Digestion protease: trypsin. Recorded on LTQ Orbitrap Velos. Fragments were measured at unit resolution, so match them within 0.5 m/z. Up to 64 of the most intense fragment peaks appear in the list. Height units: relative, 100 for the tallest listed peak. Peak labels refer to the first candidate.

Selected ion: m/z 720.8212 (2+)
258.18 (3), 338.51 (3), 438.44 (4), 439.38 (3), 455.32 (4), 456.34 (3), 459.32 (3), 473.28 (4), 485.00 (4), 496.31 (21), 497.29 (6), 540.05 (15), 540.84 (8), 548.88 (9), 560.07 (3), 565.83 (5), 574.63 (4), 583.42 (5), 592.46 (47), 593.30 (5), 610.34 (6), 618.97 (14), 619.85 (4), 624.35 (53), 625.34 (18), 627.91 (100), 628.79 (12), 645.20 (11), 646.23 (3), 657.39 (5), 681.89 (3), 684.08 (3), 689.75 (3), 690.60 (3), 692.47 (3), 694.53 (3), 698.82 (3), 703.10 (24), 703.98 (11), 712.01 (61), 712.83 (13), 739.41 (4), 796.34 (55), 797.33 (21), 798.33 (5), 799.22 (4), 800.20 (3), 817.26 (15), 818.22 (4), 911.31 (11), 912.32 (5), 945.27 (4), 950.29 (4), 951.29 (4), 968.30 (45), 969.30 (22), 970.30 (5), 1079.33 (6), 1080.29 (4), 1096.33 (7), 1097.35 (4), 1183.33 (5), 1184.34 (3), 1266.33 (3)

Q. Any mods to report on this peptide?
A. No modifications to list.

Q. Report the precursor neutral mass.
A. Result 1439.628 Da; calc: (m/z − 1.00728) × 2.

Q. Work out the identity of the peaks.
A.
ion	m/z
y4	496.31
y5 +K	624.35
y6 +D	739.41
y7 +G	796.34
y8 +D	911.31
y9 +G	968.30
y10 +Q	1096.33
y10^2	548.88
y11^2 +S	592.46
y12^2 +A	627.91
b3 +GEA	258.18
b7	645.20
b9 +GD	817.26
b10 +K	945.27
b13 +GTY	1266.33
y9-NH3	951.29
y10-NH3	1079.33
y12-H2O^2	618.97
b5-H2O	455.32
precursor-H2O^2	712.01
y4 13C	497.29
y5 13C	625.34
b7 13C	646.23
y7 13C	797.33
b9 13C	818.22
y8 13C	912.32
y9 13C	969.30
y10-NH3 13C	1080.29
y10 13C	1097.35

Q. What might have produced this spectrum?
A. GEASQGDGDKGTYR - 99%

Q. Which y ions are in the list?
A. y4, y5, y6, y7, y8, y9, y10, y11 and y12.

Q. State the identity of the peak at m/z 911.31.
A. m/z 911.31: y8, the last 8 residues (DGDKGTYR), charge 1+.

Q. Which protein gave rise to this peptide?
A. Plectin/eS10 N-terminal domain-containing protein (BEMITA_LOCUS1296, A0A9N9ZXQ0), residues 134 to 147.